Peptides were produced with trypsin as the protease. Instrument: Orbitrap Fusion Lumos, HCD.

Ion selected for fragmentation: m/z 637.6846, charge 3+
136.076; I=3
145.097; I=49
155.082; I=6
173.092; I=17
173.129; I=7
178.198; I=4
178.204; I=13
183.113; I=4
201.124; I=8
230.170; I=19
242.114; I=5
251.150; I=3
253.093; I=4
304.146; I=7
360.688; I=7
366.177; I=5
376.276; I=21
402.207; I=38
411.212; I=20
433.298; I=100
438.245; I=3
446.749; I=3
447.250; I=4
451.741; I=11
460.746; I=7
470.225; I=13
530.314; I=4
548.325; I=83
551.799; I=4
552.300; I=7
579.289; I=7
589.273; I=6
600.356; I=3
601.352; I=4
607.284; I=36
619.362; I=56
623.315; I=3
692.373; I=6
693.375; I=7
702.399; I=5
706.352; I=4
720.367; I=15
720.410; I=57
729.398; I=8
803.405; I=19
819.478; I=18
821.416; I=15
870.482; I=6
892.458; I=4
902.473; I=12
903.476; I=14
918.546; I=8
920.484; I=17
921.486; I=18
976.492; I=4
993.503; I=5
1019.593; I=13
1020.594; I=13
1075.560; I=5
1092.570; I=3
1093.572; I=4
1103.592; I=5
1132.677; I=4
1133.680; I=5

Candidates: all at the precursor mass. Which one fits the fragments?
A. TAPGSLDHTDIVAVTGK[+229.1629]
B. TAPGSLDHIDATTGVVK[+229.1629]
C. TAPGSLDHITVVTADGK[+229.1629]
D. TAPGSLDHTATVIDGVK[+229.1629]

Candidate C. Totals of matched b and y ions: 4 for A, 5 for B, 13 for C and 3 for D.

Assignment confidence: 99%
Marked peaks:
433.298	y2
548.325	y3
720.410	y5
619.362	y4
145.097	a2
607.284	internal-PGSLDH
376.276	y1
230.170	intact tag
819.478	y6
173.092	b2
1020.594	y8 13C
470.225	internal-PGSLD
1019.593	y8
918.546	y7
201.124	internal-SL
173.129	internal-SL-CO
155.082	b2-H2O
702.399	y5-H2O
242.114	internal-PGS
1133.680	y9 13C
366.177	internal-LDH
993.503	b10
1093.572	b11 13C
253.093	internal-DH
601.352	y4-H2O
1132.677	y9
183.113	internal-SL-H2O
892.458	b9
530.314	y3-H2O
1092.570	b11
251.150	internal-HI